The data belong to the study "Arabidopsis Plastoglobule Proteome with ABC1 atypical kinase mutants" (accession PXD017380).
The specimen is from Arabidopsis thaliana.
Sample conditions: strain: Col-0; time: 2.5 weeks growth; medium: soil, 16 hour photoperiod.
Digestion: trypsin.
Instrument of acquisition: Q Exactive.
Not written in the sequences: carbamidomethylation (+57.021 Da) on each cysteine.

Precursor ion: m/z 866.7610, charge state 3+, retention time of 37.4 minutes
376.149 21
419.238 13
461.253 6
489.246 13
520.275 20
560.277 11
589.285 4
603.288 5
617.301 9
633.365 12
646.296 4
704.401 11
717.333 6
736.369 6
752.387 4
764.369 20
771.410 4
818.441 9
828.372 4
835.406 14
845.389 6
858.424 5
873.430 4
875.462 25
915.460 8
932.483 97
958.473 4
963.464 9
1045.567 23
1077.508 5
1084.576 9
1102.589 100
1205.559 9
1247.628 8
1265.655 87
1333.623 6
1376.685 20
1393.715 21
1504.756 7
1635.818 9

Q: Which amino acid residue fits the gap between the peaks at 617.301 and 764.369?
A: It works out to 147.068, which fits phenylalanine (F) (residue mass 147.068).

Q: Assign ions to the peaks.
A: 520.275 y5; 633.365 y6; 704.401 y7; 818.441 y8; 875.462 y9; 932.483 y10; 1045.567 y11; 1102.589 y12; 1265.655 y13; 1393.715 y14; 1635.818 y16; 560.277 b5; 617.301 b6; 764.369 b7; 835.406 b8; 963.464 b9; 1077.508 b10; 1205.559 b11; 1333.623 b12; 915.460 y10-NH3; 1084.576 y12-H2O; 1376.685 y14-NH3; 1504.756 y15-NH3; 752.387 y15-H2O++; 873.430 y17-H2O++; 771.410 b8-CH4SO; 736.369 a7

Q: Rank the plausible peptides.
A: M[+15.9949]VEIAGFAQNQQYGLGGNALTSGQK (0.99)

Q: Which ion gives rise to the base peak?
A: That peak, m/z 1102.589, is y12: the last 12 residues (GLGGNALTSGQK), charge 1+.

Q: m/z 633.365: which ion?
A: At m/z 633.365 the ion is y6, which denotes the last 6 residues (LTSGQK), charge 1+.

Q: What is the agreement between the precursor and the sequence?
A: That is an error of +2.6 ppm, since the calculated m/z is 866.7587.

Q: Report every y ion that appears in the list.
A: y5, y6, y7, y8, y9, y10, y11, y12, y13, y14 and y16.